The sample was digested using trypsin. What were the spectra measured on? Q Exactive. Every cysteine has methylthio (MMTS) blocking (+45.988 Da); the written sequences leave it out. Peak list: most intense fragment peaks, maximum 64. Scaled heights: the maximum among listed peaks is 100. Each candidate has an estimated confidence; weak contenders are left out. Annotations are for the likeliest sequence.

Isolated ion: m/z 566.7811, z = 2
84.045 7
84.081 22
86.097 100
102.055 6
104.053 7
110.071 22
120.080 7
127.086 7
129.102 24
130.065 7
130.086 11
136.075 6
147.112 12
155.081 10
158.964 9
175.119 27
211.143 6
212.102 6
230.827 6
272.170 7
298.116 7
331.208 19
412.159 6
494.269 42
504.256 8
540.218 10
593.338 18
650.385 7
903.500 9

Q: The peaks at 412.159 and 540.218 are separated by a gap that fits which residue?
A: Observed 128.059, residue mass 128.059, matched to glutamine (Q).

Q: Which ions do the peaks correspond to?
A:
* 175.12 = y1
* 331.21 = y3
* 494.27 = y4
* 593.34 = y5
* 298.12 = b2
* 412.16 = b3
* 540.22 = b4
* 84.05 = a1
* 136.08 = imm(Y)

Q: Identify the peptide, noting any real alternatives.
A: (-17.03)-QWNQVYGVR - 99%

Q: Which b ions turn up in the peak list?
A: b2, b3 and b4.